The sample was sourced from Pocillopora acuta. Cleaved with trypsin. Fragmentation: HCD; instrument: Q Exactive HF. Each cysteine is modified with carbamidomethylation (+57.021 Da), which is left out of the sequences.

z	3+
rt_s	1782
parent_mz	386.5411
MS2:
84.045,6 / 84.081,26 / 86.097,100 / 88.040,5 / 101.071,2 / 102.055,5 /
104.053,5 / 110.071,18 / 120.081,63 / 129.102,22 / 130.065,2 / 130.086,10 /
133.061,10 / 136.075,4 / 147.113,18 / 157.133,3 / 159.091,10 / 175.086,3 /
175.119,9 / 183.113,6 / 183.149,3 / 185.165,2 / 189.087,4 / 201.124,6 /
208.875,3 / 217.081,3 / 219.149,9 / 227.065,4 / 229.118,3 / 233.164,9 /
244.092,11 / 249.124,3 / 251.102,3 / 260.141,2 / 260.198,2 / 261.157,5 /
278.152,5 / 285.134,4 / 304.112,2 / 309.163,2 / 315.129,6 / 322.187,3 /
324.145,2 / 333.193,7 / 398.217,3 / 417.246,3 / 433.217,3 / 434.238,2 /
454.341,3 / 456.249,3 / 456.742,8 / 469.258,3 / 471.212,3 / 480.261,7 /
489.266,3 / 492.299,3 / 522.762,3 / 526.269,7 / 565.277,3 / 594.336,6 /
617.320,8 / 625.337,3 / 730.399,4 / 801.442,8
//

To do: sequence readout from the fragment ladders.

The precursor is at m/z 386.5411, its charge is 3+, and its neutral mass is 1156.601 Da.

Reading from the C-terminal end, the y series starts at water plus a proton (19.018):
y1 147.113: +128.095 = K
y2 333.193: +186.080 = W
y3 480.261: +147.068 = F
y4 617.320: +137.059 = H
y5 730.399: +113.079 = L/I
y6 801.442: +71.043 = A
From the final y ion to the whole peptide (MH+): 356.17 = an unassigned stretch

Reading, N- to C-terminus: [gap 356.17]ALHFWK (unresolved stretches are given as masses). L is written for L/I.

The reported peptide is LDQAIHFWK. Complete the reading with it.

356.17 = LDQ (calculated 356.170)
Whole peptide: calculated 1156.603 Da, measured 1156.601.

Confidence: confident
Fragment annotation: 84.045 imm Q-NH3; 84.081 imm K-NH3; 86.097 imm L/I; 88.040 imm D; 101.071 imm Q; 110.071 imm H; 120.081 imm F; 129.102 y_1-H2O+; 130.086 y_1-NH3+; 147.113 y_1+; 159.091 imm W; 201.124 a_2+; 229.118 b_2+; 244.092 DQ internal; 285.134 HF internal; 309.163 y_4++; 315.129 DQA internal; 322.187 AIH internal; 333.193 y_2+; 398.217 IHF internal; 456.742 y_7-NH3++; 469.258 AIHF internal; 471.212 HFW internal; 480.261 y_3+; 522.762 y_8++; 617.320 y_4+; 730.399 y_5+; 801.442 y_6+